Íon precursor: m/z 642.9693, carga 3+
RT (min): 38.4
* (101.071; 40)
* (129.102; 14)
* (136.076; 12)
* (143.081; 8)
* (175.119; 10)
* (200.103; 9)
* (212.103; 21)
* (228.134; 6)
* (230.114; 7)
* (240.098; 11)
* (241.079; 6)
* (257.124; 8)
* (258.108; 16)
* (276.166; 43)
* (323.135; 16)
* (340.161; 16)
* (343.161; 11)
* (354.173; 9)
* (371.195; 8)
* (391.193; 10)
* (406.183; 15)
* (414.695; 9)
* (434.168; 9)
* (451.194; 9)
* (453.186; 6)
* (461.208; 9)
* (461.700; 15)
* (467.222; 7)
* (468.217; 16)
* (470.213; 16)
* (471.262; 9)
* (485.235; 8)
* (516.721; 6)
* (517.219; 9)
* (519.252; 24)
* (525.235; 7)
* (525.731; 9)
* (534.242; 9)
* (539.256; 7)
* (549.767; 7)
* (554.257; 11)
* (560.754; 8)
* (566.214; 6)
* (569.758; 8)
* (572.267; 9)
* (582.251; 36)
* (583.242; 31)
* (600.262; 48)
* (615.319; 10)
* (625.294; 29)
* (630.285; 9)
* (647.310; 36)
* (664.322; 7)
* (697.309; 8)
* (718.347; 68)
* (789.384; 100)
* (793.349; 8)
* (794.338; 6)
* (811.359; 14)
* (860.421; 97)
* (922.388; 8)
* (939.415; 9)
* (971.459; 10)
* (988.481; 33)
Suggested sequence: QELNDPNQQAAAQQDTR (prob. 0.99)
Molecular formula: C76H123N27O32 | Monoisotopic mass: 1925.8827 Da | Precursor error: +1.7 ppm | Intensity explained: 74% | Bond coverage: 15 of 16 | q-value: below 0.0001 | From protein: Protein translocase subunit SecA (secA, A0A6N2WLR3) | Position in protein: 1046-1062 | Precursor neutral mass: 1925.886 Da | Residues the ladder does not order: Q1-E2
Explained peaks:
175.119  y1
276.166  y2
391.193  y3
519.252  y4
647.310  y5
718.347  y6
789.384  y7
860.421  y8
988.481  y9
664.322  y12++
258.108  b2
371.195  b3
485.235  b4
600.262  b5
697.309  b6
811.359  b7
939.415  b8
630.285  y5-NH3
971.459  y9-NH3
549.767  y10-H2O++
240.098  b2-H2O
241.079  b2-NH3
467.222  b4-H2O
582.251  b5-H2O
793.349  b7-H2O
794.338  b7-NH3
922.388  b8-NH3
101.071  a1
230.114  a2
572.267  a5
143.081  int AA
200.103  int QA
212.103  int PN
228.134  int LN
257.124  int QQ
340.161  int PNQ
343.161  int LND
468.217  int PNQQ
539.256  int PNQQA

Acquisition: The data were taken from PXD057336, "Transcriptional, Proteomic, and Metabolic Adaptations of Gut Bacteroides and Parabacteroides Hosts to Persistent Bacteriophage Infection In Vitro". Proteins were digested with trypsin. Acquisition details: instrument Orbitrap Exploris 480, fragmentation HCD.